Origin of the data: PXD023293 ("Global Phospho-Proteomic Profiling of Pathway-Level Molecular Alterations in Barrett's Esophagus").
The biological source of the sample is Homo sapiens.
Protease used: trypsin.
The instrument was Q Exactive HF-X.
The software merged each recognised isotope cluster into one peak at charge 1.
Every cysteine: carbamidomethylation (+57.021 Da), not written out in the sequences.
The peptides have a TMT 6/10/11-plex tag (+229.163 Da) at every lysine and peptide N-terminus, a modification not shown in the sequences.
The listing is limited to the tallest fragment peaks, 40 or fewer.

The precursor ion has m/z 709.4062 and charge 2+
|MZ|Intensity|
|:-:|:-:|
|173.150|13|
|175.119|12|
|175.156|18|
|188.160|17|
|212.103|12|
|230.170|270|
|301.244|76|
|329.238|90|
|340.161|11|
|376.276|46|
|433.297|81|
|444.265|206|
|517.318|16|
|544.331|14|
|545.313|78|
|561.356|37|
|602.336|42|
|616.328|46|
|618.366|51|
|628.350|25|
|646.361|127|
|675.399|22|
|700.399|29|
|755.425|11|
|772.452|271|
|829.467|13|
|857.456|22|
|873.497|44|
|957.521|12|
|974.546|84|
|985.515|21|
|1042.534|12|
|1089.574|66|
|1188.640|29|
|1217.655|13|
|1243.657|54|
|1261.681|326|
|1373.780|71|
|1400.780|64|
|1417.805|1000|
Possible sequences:
#1 VDTTPNQGK	0.99
Mods: only the fixed ones | Elemental formula: C55[13C]8H106N14[15N]2O20 | Monoisotopic mass: 1416.7978 Da | Intensity explained: 80% | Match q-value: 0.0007 | Protein match: Ribosome-binding protein 1 (RRBP1, Q9P2E9) | Protein positions: 272-280 | Measured neutral mass: 1416.798 Da | Residues whose order the peaks leave open: none
Interpreted peaks: internal-PN at 212.103 | whole tag at 230.170 | a(1) at 301.244 | b(1) at 329.238 | internal-PNQ at 340.161 | y(1) at 376.276 | y(2) at 433.297 | b(2) at 444.265 | a(3) at 517.318 | y(3)-NH3 at 544.331 | b(3) at 545.313 | y(3) at 561.356 | a(4) at 618.366 | b(4)-H2O at 628.350 | b(4) at 646.361 | y(4) at 675.399 | prec-H2O²⁺ at 700.399 | y(5)-NH3 at 755.425 | y(5) at 772.452 | a(6) at 829.467 | b(6) at 857.456 | y(6) at 873.497 | y(7)-NH3 at 957.521 | y(7) at 974.546 | b(7) at 985.515 | b(8) at 1042.534 | y(8) at 1089.574 | prec at 1417.805